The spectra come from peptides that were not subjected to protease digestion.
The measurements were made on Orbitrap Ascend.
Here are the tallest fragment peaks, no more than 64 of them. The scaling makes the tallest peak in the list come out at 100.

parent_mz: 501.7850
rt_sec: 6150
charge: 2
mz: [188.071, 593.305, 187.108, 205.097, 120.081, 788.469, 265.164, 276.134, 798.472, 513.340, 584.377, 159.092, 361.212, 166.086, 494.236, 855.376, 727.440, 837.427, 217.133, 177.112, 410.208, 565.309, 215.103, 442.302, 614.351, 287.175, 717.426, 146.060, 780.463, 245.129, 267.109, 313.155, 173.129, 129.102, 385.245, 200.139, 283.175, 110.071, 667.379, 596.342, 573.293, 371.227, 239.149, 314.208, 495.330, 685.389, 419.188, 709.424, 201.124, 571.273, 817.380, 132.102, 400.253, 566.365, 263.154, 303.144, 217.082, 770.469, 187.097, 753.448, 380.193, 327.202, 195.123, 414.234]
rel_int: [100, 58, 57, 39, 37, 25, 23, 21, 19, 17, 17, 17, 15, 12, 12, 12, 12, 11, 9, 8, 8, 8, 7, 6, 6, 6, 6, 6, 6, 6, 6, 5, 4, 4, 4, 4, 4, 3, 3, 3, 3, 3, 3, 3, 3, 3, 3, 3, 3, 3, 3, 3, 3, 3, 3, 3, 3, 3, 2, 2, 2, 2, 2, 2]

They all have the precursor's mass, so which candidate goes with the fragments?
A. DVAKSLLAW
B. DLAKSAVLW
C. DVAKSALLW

Option A.

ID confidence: 99%
Peak annotations: 159.092 = imm(W), 187.108 = a(2), 205.097 = y(1), 215.103 = b(2), 276.134 = y(2), 314.208 = int SLL, 385.245 = int SLLA, 400.253 = int AKSL, 414.234 = b(4), 442.302 = int KSLL, 596.342 = b(6)-H2O, 614.351 = b(6), 709.424 = b(7)-H2O, 717.426 = y(6), 727.440 = b(7), 780.463 = b(8)-H2O, 788.469 = y(7), 798.472 = b(8)